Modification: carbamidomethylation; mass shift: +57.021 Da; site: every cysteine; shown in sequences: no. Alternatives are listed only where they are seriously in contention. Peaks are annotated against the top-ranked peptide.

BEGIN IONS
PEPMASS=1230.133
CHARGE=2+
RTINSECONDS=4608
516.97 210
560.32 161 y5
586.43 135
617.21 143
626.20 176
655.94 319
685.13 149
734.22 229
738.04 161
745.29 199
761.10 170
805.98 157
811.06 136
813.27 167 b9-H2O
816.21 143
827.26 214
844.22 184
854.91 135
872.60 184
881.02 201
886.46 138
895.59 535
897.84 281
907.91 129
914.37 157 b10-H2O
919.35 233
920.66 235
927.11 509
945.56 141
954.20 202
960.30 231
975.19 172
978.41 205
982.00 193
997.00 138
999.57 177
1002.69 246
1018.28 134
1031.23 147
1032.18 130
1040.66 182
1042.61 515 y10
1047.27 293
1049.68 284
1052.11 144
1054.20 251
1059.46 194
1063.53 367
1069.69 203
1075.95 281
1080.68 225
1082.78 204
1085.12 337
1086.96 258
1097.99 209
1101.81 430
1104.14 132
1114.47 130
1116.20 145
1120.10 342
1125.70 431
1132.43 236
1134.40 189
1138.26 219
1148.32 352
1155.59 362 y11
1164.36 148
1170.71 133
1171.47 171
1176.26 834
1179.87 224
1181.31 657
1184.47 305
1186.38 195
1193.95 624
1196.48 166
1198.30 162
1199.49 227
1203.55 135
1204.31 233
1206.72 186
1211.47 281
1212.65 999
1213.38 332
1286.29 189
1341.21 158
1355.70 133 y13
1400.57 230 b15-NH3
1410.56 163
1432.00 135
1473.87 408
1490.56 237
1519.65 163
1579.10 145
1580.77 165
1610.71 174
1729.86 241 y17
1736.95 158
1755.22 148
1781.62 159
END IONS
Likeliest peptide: ANDEAGDGTTTATVLAQAIVNEGLK
Assignment confidence: low, 60%
Precursor neutral mass: 2458.251 Da

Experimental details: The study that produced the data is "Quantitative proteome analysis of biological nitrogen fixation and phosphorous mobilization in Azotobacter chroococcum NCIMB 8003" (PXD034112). Conditions of this sample: organism: Azotobacter chroococcum; strain: NCIMB 8003; material: cells. Digest: trypsin. Note that the data were acquired on Orbitrap Fusion with CID fragmentation. Fragments were measured at unit resolution, so match them within 0.5 m/z.